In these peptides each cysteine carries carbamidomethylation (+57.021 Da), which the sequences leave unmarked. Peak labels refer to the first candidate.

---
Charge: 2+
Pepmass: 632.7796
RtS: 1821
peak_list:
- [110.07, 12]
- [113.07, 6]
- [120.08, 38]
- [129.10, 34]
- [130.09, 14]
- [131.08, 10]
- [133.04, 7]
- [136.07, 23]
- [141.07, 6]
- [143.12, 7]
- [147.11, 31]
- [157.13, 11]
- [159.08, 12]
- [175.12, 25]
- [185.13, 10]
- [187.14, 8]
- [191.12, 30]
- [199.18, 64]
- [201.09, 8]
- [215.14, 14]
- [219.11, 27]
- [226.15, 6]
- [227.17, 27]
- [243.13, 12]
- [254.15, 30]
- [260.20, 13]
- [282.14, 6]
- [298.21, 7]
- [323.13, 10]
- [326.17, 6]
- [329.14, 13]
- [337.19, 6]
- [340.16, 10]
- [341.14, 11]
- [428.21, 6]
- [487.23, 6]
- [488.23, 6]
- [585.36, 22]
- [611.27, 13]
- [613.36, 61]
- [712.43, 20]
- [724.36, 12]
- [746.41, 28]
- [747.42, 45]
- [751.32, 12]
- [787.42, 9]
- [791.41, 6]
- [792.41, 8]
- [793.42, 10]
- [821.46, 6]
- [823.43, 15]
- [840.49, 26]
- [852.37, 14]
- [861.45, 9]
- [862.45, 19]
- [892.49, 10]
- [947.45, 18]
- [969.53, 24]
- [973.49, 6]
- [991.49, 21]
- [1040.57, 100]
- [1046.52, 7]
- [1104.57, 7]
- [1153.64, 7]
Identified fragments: 147.11 y1 +K, 260.20 y2 +L, 751.32 y6, 852.37 y7 +T, 282.14 b3 +[Gln->pyro-Glu]-QGI, 129.10 y1-H2O, 130.09 y1-NH3, 141.07 a2, 254.15 a3, 133.04 immonium C(cam)
Best candidate: [Gln->pyro-Glu]-QGIMTTCDDLK
Conf.: 90%
PTMs: cyclisation to pyroglutamate on the N-terminus
Molecular formula: C51H85N13O20S2
Theoretical neutral mass: 1263.5475 Da
Share of listed intensity explained: 15%
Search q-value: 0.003
Precursor neutral mass: 1263.545 Da
Order taken from the database: Q1-I3, T6-D9

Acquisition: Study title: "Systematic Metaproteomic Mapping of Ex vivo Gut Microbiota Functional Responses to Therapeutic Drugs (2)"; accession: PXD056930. Recorded for this sample: organism: human gut metagenome; material: feces (ex vivo cultured gut microbiota). The protease used was trypsin. The peptide ions were fragmented by HCD; the mass spectrometer was Orbitrap Exploris 480.